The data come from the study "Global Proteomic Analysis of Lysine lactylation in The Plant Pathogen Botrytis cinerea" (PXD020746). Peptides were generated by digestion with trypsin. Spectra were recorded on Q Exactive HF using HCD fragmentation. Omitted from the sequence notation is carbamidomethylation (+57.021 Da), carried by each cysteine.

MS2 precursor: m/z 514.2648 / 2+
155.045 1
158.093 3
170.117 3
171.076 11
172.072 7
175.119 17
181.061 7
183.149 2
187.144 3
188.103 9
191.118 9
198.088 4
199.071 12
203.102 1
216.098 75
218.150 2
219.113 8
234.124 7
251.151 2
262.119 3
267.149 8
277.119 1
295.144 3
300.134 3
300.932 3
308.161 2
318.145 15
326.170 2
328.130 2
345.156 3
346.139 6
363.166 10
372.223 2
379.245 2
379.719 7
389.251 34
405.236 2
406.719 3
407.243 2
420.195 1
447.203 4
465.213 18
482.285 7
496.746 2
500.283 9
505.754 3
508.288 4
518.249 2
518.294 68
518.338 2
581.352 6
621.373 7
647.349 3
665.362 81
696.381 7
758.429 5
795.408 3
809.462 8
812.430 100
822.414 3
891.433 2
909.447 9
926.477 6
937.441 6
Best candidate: TNFFEK(hib)R, 90%
Modified residues: hydroxyisobutyrylation on K6
Molecular formula: C47H70N12O14
Theoretical neutral mass: 1026.5134 Da
Cleavages seen: 6 of 6
Measured neutral mass: 1026.515 Da
Residues the ladder does not order: none
What each peak is: 158.093 y1-17, 175.119 y1, 188.103 a2, 198.088 b2-18, 199.071 b2-17, 216.098 b2, 234.124 NF-28 internal, 262.119 NF internal, 267.149 FF-28 internal, 277.119 FE internal, 295.144 FF internal, 345.156 b3-18, 346.139 b3-17, 363.166 b3, 372.223 y2-17, 389.251 y2, 406.719 y5^2, 500.283 y3-18, 505.754 prec-17^2, 518.294 y3, 647.349 y4-18, 665.362 y4, 795.408 y5-17, 812.430 y5, 909.447 y6-17, 926.477 y6